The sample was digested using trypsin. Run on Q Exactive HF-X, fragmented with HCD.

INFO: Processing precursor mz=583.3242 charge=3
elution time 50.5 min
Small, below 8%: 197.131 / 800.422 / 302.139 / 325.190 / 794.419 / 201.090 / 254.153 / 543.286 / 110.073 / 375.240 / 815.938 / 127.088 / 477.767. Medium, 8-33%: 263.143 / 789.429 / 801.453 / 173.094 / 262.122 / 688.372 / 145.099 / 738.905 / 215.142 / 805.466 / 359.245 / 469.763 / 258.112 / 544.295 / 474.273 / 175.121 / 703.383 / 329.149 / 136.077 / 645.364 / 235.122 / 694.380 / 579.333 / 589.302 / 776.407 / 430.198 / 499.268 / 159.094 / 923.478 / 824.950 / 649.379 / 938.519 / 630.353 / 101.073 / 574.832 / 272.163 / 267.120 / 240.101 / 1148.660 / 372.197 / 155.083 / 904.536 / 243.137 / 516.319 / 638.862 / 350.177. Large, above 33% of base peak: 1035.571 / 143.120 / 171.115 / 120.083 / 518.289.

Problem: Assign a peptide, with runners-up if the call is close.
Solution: VATAEQLPHLVDDAIR
ID confidence: 0.99
Alternatives: none

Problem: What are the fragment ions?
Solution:
y1 175.121
y3 359.245
y4 474.273
y5 589.302
y6 688.372
y7 801.453
y8 938.519
y8^2 469.763
y9 1035.571
y9^2 518.289
y10 1148.660
y10^2 574.832
y11^2 638.862
y12^2 703.383
y13^2 738.905
y14^2 789.429
y15^2 824.950
b2 171.115
b3 272.163
y11-NH3^2 630.353
y12-H2O^2 694.380
y15-H2O^2 815.938
b3-H2O 254.153
b4-H2O 325.190
a2 143.120
int. AT-CO 145.099
int. AT-H2O 155.083
int. AT 173.094
int. AE 201.090
int. PH 235.122
int. EQ-H2O 240.101
int. EQ 258.112
int. TAE 302.139
int. AEQ 329.149
int. TAEQ 430.198
imm. Q 101.073
imm. H 110.073
Probably mixed in: ELFMELQQK (2+, m/z 583.30): b2 243.137, y4 516.319, y5 645.364, y6 776.407, y7 923.478